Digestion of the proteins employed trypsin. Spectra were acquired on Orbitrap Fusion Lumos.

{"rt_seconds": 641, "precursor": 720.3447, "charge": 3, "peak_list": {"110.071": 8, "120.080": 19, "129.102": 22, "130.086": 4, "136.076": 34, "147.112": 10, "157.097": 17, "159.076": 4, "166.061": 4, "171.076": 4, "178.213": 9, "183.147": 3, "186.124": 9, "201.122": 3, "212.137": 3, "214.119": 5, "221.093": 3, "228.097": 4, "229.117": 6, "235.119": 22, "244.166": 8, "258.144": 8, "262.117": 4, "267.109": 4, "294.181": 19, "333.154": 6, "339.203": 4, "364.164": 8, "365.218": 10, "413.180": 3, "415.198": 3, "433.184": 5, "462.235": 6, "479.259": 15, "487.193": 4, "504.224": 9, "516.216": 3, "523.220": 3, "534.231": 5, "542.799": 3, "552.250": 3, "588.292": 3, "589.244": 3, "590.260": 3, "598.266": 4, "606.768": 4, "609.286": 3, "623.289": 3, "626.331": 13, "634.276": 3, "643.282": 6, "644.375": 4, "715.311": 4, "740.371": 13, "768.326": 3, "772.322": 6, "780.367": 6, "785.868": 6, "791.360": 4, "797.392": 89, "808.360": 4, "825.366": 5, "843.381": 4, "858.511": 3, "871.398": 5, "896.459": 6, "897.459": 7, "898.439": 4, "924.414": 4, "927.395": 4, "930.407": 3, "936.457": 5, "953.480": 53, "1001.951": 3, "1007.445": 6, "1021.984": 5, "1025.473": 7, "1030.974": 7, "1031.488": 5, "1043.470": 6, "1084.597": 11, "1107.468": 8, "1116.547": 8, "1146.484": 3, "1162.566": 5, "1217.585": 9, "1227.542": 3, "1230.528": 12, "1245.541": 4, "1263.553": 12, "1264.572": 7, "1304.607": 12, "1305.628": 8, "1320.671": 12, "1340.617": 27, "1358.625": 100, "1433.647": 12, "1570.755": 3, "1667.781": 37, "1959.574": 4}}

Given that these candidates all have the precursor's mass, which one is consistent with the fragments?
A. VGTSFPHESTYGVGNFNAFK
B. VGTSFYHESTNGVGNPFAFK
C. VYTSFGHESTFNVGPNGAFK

A: VGTSFPHESTYGVGNFNAFK. Counting the matched b and y ions gives 20 for A, 7 for B and 4 for C.

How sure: 0.99
Peak assignments:
110.071  imm(H)
120.080  imm(F)
129.102  a2
130.086  y1-17
136.076  imm(Y)
147.112  y1
157.097  b2
159.076  internal-GT
214.119  internal-GVG
221.093  internal-YG
235.119  internal-PH
258.144  b3
262.117  internal-NF
267.109  internal-HE
294.181  y2
333.154  internal-FNA
365.218  y3
433.184  internal-GNFN
462.235  y4-17
479.259  y4
623.289  b12-18^2+
626.331  y5
740.371  y6
780.367  y7-17
785.868  y14^2+
797.392  y7
896.459  y8
897.459  y8 isotope
924.414  b9-18
936.457  y9-17
953.480  y9
1001.951  y18^2+
1025.473  b10-18
1043.470  b10
1116.547  y10
1217.585  y11
1245.541  b12-18
1263.553  b12
1304.607  y12
1433.647  y13
1667.781  y15